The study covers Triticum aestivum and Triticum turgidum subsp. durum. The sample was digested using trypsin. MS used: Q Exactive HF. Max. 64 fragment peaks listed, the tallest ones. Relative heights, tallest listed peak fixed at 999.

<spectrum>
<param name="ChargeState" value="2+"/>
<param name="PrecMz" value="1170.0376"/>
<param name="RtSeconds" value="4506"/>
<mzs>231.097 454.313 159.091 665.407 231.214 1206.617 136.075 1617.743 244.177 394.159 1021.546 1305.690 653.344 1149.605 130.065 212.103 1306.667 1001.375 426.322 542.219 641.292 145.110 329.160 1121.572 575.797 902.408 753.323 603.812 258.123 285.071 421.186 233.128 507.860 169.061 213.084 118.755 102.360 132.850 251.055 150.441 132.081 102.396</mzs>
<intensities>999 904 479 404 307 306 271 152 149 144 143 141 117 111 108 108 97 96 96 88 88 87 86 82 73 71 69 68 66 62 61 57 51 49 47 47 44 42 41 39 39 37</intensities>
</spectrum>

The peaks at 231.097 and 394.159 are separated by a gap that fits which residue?
The spacing of 163.062 matches tyrosine (Y), whose residue mass is 163.063.

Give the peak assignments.
  231.10 y2 +PD
  394.16 y3 +Y
  244.18 b1 +(+144.10)-V
  454.31 b3 +PI
  665.41 b5 +PN
  1021.55 b9
  1149.61 b11 +GA
  1206.62 b12 +G
  1305.69 b13 +V
  1617.74 b15 +C(+45.99)Y
  213.08 y2-H2O
  426.32 a3
  212.10 internal PN
  258.12 internal WA
  329.16 internal WAA
  421.19 internal YWA
  136.08 imm Y
  159.09 imm W
  145.11 cleaved tag

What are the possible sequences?
(+144.10)-VPIPNPSGDGAGVC(+45.99)YWAAYPD
Confidence in the match: secure
Other contenders: n/a

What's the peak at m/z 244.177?
You are looking at b1 at m/z 244.177, which corresponds to the first residue (V), charge 1+.

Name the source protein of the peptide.
Bifunctional inhibitor/plant lipid transfer protein/seed storage helical domain-containing protein (TRITD_6Bv1G000060, A0A9R1B5P3, Triticum turgidum), residues 130 to 150 (other genes whose proteins hold it: 2).

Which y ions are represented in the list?
y2 and y3.

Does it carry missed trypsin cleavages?
It has none.